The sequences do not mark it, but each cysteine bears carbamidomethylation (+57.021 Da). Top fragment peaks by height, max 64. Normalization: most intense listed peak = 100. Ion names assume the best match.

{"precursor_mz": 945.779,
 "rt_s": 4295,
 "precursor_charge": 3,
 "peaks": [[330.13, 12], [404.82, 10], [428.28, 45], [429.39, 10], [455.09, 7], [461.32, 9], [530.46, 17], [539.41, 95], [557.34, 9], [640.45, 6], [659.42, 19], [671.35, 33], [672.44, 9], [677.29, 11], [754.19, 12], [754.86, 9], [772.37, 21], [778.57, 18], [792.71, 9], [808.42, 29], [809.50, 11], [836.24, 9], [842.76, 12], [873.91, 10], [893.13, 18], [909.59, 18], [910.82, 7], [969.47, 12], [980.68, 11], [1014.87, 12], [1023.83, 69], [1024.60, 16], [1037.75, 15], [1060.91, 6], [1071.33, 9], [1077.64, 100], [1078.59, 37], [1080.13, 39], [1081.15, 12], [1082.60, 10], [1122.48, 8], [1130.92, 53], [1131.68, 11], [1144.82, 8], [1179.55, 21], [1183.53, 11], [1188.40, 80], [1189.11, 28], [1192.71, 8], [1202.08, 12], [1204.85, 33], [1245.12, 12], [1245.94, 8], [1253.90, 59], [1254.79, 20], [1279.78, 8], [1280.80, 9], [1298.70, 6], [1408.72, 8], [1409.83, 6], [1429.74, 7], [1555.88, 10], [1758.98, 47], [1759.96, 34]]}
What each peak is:
m/z 428.28: y4
m/z 557.34: y5
m/z 671.35: y6
m/z 808.42: y7
m/z 404.82: y7^2
m/z 909.59: y8
m/z 455.09: y8^2
m/z 980.68: y9
m/z 1077.64: y10
m/z 539.41: y10^2
m/z 1192.71: y11
m/z 1279.78: y12
m/z 640.45: y12^2
m/z 1408.72: y13
m/z 1555.88: y14
m/z 778.57: y14^2
m/z 842.76: y15^2
m/z 893.13: y16^2
m/z 1023.83: y18^2
m/z 1080.13: y19^2
m/z 1130.92: y20^2
m/z 754.19: y20^3
m/z 1188.40: y21^2
m/z 792.71: y21^3
m/z 1253.90: y22^2
m/z 873.91: y23^3
m/z 330.13: b3
m/z 461.32: b4
m/z 677.29: b6
m/z 1280.80: b11
m/z 1758.98: b15
m/z 1204.85: b21^2
m/z 772.37: b7-H2O
m/z 429.39: y4 iso1
m/z 672.44: y6 iso1
m/z 809.50: y7 iso1
m/z 1078.59: y10 iso1
m/z 1409.83: y13 iso1
m/z 1759.96: b15 iso1
Best match: (+27.99)-STLMDTLFNTKFESDPATHNEPGVR
Assignment confidence: 75%
Not ruled out: S(+27.99)TLMDTLFNTKFESDPATHNEPGVR, probability 10%; ST(+27.99)LMDTLFNTKFESDPATHNEPGVR, probability 5%
Taxon: Rattus norvegicus
Precursor neutral mass: 2834.315 Da

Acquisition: Source species: Rattus norvegicus. Sample conditions: material: brain membranes; extract: affinity purified protein complexes, in-gel tryptic digest. Protein digestion was performed with trypsin. Measured on LTQ Orbitrap Elite. The fragment scans are low resolution (about ±0.5 m/z).